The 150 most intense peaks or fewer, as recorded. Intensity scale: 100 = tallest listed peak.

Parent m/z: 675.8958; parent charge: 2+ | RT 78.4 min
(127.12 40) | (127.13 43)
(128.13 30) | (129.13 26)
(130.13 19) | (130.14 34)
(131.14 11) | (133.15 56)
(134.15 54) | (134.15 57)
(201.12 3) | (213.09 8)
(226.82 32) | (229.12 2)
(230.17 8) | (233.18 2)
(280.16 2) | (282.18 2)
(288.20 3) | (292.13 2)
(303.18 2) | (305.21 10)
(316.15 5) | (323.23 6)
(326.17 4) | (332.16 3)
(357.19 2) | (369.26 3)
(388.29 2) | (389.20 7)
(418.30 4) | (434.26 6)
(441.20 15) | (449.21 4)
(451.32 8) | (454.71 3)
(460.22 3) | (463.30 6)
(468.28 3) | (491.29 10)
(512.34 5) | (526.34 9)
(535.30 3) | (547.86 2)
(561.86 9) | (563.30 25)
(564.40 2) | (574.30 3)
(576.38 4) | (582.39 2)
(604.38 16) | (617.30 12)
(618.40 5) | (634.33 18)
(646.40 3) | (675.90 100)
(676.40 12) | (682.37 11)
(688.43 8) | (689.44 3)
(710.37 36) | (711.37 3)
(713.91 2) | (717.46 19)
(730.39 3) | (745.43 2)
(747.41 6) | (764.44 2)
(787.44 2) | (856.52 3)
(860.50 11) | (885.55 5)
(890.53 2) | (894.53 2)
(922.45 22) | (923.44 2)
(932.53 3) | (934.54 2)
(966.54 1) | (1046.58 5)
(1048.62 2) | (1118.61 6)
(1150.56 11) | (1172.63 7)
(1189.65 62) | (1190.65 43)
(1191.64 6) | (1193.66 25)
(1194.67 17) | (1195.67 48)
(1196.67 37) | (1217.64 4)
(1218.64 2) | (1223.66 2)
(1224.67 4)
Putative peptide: (tmtpro)-WLLPAYQR (good)
Modified residues: a TMTpro tag on the N-terminus
Molecular formula: C59[13C]7H100N14[15N]2O14
Share of listed intensity explained: 51%
Fragment ions: reporter at 127.12, reporter at 127.13, reporter at 128.13, reporter at 129.13, reporter at 130.13, reporter at 130.14, reporter at 131.14, reporter at 133.15, reporter at 134.15, reporter at 134.15, y2+ at 303.18, intact tag at 305.21, y3-NH3+ at 449.21, a1+ at 463.30, b1+ at 491.29, a2+ at 576.38, b2+ at 604.38, y5-NH3+ at 617.30, y5+ at 634.33, prec++ at 675.90, prec++ M+1 at 676.40, b3+ at 717.46, y6-NH3+ at 730.39, y6+ at 747.41, y7+ at 860.50, b5+ at 885.55, b6+ at 1048.62

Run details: Proteins were proteolysed with trypsin. MS instrument: Orbitrap Fusion Lumos.